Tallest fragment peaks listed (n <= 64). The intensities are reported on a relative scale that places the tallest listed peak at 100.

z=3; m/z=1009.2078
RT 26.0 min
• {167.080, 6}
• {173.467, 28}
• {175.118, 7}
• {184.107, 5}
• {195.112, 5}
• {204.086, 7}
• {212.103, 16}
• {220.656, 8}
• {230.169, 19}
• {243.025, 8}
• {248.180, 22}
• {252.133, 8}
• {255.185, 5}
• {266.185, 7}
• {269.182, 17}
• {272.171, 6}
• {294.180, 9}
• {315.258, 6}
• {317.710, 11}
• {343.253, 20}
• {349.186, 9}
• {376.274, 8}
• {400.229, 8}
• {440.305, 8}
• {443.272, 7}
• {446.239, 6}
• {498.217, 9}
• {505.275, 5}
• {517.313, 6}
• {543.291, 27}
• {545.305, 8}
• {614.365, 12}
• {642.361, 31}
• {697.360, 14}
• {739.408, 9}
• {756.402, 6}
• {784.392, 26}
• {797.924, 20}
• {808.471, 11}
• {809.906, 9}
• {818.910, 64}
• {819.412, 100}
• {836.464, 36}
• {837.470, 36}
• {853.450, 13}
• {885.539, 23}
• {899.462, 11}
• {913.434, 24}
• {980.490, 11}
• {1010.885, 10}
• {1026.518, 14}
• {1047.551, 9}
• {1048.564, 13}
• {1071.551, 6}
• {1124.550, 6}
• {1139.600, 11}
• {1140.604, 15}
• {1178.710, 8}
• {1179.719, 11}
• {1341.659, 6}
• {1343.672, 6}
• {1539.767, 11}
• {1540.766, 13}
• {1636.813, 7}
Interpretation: [+229.1629]-IPPPPPGPPVPNPPTSDLIESPAEQPR
Conf.: near certain
PTMs: a TMT 6/10/11-plex tag on the N-terminus | Error: -3.6 ppm | Explained intensity: 54% | Bond coverage: 15 of 26 | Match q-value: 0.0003 | Protein match: FCP1 homology domain-containing protein (CTHT_0056880, G0SCE0) | Neutral mass: 3024.602 Da
Interpreted peaks: 175.118 y1+; 230.169 intact tag; 252.133 internal-PPG; 272.171 y2+; 294.180 internal-PPV; 315.258 a1+; 343.253 b1+; 349.186 y6++; 400.229 y3+; 440.305 b2+; 446.239 internal-PPPPG; 498.217 internal-PPTSD; 505.275 internal-PPVPN; 543.291 internal-PPPPPG; 545.305 internal-PPGPPV; 697.360 y6+; 784.392 y7+; 809.906 y15-H2O++; 818.910 y15++; 819.412 y15++ M+1; 885.539 b7+; 913.434 y8+; 1026.518 y9+; 1139.600 y10+; 1178.710 b10+; 1179.719 b10+ M+1; 1341.659 y12+; 1539.767 y14+; 1540.766 y14+ M+1; 1636.813 y15+

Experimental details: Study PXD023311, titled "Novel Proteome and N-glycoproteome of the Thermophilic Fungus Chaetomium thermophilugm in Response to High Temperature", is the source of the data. Sample species: Thermochaetoides thermophila. Conditions of this sample: strain: CGMCC 3.17990; material: mycelium; medium: CCM medium; time: 3 days growth; temperature: 30, 50 and 55 °C mixed in one TMT set; fraction: 17. The digest was prepared with trypsin. Instrument used: Q Exactive Plus. Fragmentation used: HCD.